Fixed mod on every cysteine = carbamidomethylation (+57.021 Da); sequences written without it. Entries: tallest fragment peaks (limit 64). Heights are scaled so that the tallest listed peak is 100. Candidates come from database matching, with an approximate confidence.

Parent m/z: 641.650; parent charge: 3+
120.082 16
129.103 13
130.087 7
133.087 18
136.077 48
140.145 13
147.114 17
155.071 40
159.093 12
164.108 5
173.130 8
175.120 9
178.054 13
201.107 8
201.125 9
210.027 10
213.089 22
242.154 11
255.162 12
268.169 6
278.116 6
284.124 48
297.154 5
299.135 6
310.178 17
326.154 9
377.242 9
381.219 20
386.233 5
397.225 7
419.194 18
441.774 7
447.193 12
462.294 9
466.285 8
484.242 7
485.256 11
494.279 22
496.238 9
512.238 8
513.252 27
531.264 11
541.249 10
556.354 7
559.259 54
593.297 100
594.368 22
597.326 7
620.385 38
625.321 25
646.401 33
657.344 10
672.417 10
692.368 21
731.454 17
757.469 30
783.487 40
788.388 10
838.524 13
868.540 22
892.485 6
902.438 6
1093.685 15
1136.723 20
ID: MPPWIYNESLVPDAYK
Reliability: 99%
Alternatives: none
Chemical formula: C91H131N19O25S | Explained intensity: 37% | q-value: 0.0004 | Protein match: Synergin gamma (SYNRG, Q9UMZ2) | Species: Homo sapiens | Order not shown by the fragments: M1-P3, S9-L10
Fragment ions: 147.114 y1, 310.178 y2, 381.219 y3, 496.238 y4, 593.297 y5, 297.154 y5^2, 692.368 y6, 892.485 y8, 326.154 b3, 512.238 b4, 625.321 b5, 788.388 b6, 902.438 b7, 129.103 y1-H2O, 130.087 y1-NH3, 201.107 a2, 484.242 a4, 597.326 a5, 397.225 internal-PWI, 447.193 internal-PDAY, 494.279 internal-PPWI, 657.344 internal-PPWIY, 136.077 imm. Y, 159.093 imm. W

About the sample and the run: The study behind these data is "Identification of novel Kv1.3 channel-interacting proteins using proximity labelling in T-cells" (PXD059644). Organism of origin: Homo sapiens. The sample: strain: Jurkat clone E6-1; material: cells; medium: RPMI-1640 with 10% FBS. Proteins were subjected to digestion with trypsin. Tandem mass spectra were obtained on Q Exactive. These are deconvoluted peaks, so an ion of higher charge, the precursor included, can appear at its 1+ m/z.